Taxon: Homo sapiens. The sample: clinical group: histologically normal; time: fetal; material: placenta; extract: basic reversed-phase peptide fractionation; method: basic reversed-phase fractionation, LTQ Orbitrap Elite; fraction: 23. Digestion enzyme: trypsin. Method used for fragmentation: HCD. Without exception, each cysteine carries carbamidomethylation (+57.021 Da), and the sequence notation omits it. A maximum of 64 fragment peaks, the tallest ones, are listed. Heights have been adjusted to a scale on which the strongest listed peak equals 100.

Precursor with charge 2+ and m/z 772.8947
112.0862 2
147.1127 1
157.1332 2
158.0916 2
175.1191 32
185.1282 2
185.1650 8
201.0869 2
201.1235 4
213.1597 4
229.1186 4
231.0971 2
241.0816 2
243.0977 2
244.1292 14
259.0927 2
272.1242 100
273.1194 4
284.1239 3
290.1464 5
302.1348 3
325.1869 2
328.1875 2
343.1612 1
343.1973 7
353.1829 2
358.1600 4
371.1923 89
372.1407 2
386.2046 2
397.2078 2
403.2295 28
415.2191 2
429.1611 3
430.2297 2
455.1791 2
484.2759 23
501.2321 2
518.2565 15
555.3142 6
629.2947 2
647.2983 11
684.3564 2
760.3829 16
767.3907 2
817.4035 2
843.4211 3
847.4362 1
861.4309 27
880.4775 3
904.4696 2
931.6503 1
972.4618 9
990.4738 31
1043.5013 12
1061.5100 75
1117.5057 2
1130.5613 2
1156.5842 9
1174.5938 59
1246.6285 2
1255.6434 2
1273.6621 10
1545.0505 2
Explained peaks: 112.0862 is Imm-R-NH3; 157.1332 is internal IA-CO; 158.0916 is y1-NH3; 175.1191 is y1; 185.1282 is internal IA; 185.1650 is internal IV-CO; 201.0869 is internal AE; 201.1235 is internal DL-CO; 213.1597 is internal IV; 229.1186 is internal DL; 231.0971 is internal ET; 244.1292 is a2; 272.1242 is b2; 273.1194 is y2-NH3; 284.1239 is internal AET-H2O; 290.1464 is y2; 302.1348 is internal AET; 343.1973 is a3; 353.1829 is b3-H2O; 358.1600 is internal LED; 371.1923 is b3; 386.2046 is y3-NH3; 403.2295 is y3; 415.2191 is internal IAET; 484.2759 is b4; 501.2321 is y4-NH3; 518.2565 is y4; 555.3142 is b5; 629.2947 is y5-H2O; 647.2983 is y5; 684.3564 is b6; 760.3829 is y6; 767.3907 is b7-H2O; 843.4211 is y7-H2O; 861.4309 is y7; 880.4775 is b8-H2O; 972.4618 is y8-H2O; 990.4738 is y8; 1043.5013 is y9-H2O; 1061.5100 is y9; 1156.5842 is y10-H2O; 1174.5938 is y10; 1255.6434 is b11; 1273.6621 is y11
Potential peptides:
  (carb)-DIVIAETLEDLDR: secure, 99%
Modified residues: carbamylation on the N-terminus
Formula: C65H109N17O26
Mass error: +1.2 ppm
Share of listed intensity explained: 95%
Protein match: Reticulocalbin-3 (RCN3, Q96D15)
Position in protein: 202-214
Taxon: Homo sapiens
Observed mass: 1543.775 Da
Residues the ladder does not order: D1-I2